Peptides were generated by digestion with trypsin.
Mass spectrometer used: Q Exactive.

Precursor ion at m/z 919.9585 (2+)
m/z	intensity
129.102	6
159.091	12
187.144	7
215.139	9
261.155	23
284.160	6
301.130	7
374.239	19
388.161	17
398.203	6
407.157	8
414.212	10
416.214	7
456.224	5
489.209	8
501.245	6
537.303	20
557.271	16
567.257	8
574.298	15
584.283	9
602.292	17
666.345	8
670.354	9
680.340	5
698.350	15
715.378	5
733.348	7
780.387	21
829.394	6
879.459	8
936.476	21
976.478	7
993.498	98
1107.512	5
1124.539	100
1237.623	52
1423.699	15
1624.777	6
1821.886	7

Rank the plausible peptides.
LTSNWLMGGVNEYLNK (0.99)

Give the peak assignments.
  1124.539 y10
  993.498 y9
  1237.623 y11
  261.155 y2
  780.387 y6
  936.476 y8
  537.303 y4
  374.239 y3
  602.292 b5
  388.161 internal-SNW
  574.298 a5
  698.350 b6-NH3
  1423.699 y12
  159.091 Imm-W
  414.212 internal-NWL
  584.283 b5-H2O
  215.139 b2
  407.157 internal-NEY
  879.459 y7
  489.209 internal-TSNW
  666.345 y5
  187.144 a2
  976.478 y9-NH3
  301.130 internal-NW
  416.214 b4
  284.160 b3-H2O
  1624.777 y14
  829.394 b7-NH3
  398.203 b4-H2O
  501.245 internal-SNWL
  129.102 y1-H2O
  715.378 b6
  1107.512 y10-NH3

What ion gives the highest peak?
Peak m/z 1124.539 -> y10: the last 10 residues (MGGVNEYLNK), charge 1+.

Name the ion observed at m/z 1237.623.
m/z 1237.623 is labelled y11, which refers to the last 11 residues (LMGGVNEYLNK), charge 1+.

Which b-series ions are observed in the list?
b2, b4, b5 and b6.

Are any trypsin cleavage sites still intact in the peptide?
None present.